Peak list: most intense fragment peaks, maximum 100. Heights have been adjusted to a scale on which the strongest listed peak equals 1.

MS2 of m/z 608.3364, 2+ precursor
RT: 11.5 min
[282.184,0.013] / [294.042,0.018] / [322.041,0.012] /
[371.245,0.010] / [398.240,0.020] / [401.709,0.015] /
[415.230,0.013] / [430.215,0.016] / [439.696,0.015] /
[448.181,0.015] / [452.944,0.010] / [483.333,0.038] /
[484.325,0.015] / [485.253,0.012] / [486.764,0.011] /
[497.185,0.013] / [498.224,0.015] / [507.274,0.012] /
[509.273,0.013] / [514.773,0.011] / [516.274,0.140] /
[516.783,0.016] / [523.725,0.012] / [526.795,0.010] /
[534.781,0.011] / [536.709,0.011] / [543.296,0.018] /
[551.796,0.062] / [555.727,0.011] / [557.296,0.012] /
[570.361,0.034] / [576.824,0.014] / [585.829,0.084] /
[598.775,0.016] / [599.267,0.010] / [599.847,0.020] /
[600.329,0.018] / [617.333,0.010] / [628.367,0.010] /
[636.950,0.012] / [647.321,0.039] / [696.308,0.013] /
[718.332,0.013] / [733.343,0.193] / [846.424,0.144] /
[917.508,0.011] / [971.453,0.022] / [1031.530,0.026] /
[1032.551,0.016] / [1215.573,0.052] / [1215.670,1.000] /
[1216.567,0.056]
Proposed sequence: LAK(+57.02)LSSGSNGPK
Match probability: 90%
PTMs: carbamidomethylation on K3 | Elemental formula: C51H90N16O18 | Precursor error: -3.0 ppm | Bonds covered: 7 of 11 | Protein: Putative NADH dehydrogenase/NAD(P)H nitroreductase CCNA_00059 (CCNA_00059, B8GXF0) | Position in protein: 65-76 | Observed mass: 1214.658 Da | Stretches of unproven order: S6-S8, N9-G10, P11-K12
What each peak is: y4 = 415.230 | y8 = 733.343 | y9 +L = 846.424 | y10 +K(+57.02) = 1031.530 | y10++ = 516.274 | y11++ +A = 551.796 | b4 = 483.333 | b5 +S = 570.361 | b10++ = 486.764 | y10-H2O++ = 507.274 | prec = 1215.670

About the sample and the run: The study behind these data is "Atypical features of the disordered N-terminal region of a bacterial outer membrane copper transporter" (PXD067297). The sample material stems from Caulobacter vibrioides NA1000. Recorded for this sample: strain: NA1000; medium: PYE. Peptides were generated by digestion with trypsin. Acquisition was done on timsTOF Pro.